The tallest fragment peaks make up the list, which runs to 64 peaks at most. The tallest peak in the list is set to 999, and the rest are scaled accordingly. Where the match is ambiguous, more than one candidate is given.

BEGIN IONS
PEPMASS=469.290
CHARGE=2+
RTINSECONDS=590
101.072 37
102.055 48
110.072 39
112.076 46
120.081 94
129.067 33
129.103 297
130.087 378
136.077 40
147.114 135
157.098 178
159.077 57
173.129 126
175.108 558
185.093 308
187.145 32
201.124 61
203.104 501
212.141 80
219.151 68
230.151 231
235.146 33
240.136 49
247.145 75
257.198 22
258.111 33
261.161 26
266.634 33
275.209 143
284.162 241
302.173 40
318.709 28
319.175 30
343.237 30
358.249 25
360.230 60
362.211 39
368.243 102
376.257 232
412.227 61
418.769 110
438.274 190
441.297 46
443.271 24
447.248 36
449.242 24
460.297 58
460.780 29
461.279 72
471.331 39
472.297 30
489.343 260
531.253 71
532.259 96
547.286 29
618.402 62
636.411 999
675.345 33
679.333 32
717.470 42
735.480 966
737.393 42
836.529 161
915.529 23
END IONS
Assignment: TTVFLTKK
Confidence: 99%
Calculated mass: 936.5644 Da; Intensity explained: 82%; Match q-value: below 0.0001; Organism: Acididesulfobacillus acetoxydans; Neutral mass: 936.565 Da; Residues whose order the peaks leave open: none
Marked peaks: y5+ (636.411); y6+ (735.480); a2+ (175.108); b2+ (203.104); y1-NH3+ (130.087); b2-H2O+ (185.093); y1-H2O+ (129.103); y4+ (489.343); b3-H2O+ (284.162); y3+ (376.257); int(TK) (230.151); y7+ (836.529); y2+ (275.209); y1+ (147.114); int(TV-CO) (173.129); y7++ (418.769); y6++ (368.243); F immonium (120.081); int(TK-H2O) (212.141); int(VF) (247.145); int(TVFL) (461.279); int(VF-CO) (219.151); y5-H2O+ (618.402); int(TV) (201.124); int(VFL) (360.230); y6-H2O+ (717.470); b3+ (302.173); y4-H2O+ (471.331); int(FLT) (362.211); int(LTK) (343.237); precursor-NH3++ (460.780); y5++ (318.709); int(FL) (261.161); y3-H2O+ (358.249); b4+ (449.242); y2-H2O+ (257.198)

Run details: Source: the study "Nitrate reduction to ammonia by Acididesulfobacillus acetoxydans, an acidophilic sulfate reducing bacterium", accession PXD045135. The sample derives from Acididesulfobacillus acetoxydans. Protease: trypsin. For these measurements the instrument was Orbitrap Exploris 480 and fragmentation was done by HCD.